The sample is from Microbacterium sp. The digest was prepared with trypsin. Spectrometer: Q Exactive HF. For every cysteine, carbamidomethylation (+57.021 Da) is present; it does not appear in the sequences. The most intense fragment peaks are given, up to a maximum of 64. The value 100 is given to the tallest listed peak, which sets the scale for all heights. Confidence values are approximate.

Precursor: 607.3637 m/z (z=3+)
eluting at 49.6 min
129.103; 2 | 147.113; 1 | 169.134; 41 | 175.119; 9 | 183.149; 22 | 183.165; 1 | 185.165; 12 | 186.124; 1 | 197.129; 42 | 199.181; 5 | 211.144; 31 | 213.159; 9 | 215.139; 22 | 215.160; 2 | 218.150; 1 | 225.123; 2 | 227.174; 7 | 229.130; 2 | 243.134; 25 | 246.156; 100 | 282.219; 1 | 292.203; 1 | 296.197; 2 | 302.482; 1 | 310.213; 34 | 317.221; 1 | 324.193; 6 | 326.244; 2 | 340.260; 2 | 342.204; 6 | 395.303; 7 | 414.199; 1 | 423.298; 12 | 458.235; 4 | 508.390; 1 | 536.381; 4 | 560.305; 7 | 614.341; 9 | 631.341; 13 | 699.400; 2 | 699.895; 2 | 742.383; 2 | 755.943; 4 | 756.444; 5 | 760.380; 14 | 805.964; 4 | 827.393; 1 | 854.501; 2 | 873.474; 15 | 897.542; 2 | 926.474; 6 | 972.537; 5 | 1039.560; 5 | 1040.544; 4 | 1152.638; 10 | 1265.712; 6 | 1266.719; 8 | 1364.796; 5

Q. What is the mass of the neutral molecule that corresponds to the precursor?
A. Computed: 1819.069 Da. Method: (m/z − 1.00728) × 3.

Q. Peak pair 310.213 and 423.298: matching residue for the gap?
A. Peak-to-peak difference 113.085; matches leucine or isoleucine (L/I), residue mass 113.084.

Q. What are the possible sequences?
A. LPVILLVNKTDRPDAR
P(correct): 99%

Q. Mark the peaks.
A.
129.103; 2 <?> | 147.113; 1 <?> | 169.134; 41 <internal PV-CO> | 175.119; 9 <y1> | 183.149; 22 <a2> | 183.165; 1 <?> | 185.165; 12 <internal VI-CO> | 186.124; 1 <?> | 197.129; 42 <internal PV> | 199.181; 5 <internal IL-CO> | 211.144; 31 <b2> | 213.159; 9 <internal VI> | 215.139; 22 <?> | 215.160; 2 <?> | 218.150; 1 <?> | 225.123; 2 <?> | 227.174; 7 <internal IL> | 229.130; 2 <y2-NH3> | 243.134; 25 <?> | 246.156; 100 <y2> | 282.219; 1 <a3> | 292.203; 1 <b3-H2O> | 296.197; 2 <?> | 302.482; 1 <?> | 310.213; 34 <b3> | 317.221; 1 <?> | 324.193; 6 <?> | 326.244; 2 <internal VIL> | 340.260; 2 <internal ILL> | 342.204; 6 <?> | 395.303; 7 <a4> | 414.199; 1 <?> | 423.298; 12 <b4> | 458.235; 4 <y4> | 508.390; 1 <a5> | 536.381; 4 <b5> | 560.305; 7 <?> | 614.341; 9 <y5> | 631.341; 13 <?> | 699.400; 2 <y12²⁺> | 699.895; 2 <?> | 742.383; 2 <?> | 755.943; 4 <y13²⁺> | 756.444; 5 <y13²⁺ isotope> | 760.380; 14 <?> | 805.964; 4 <?> | 827.393; 1 <?> | 854.501; 2 <?> | 873.474; 15 <?> | 897.542; 2 <?> | 926.474; 6 <?> | 972.537; 5 <?> | 1039.560; 5 <?> | 1040.544; 4 <?> | 1152.638; 10 <?> | 1265.712; 6 <?> | 1266.719; 8 <?> | 1364.796; 5 <?>
Probably mixed in: ELVLEAGADVAK [z=2] - 147.113 [y1], 218.150 [y2], 243.134 [b2], 317.221 [y3], 342.204 [b3], 560.305 [y6], 631.341 [y7], 760.380 [y8], 873.474 [y9], 972.537 [y10]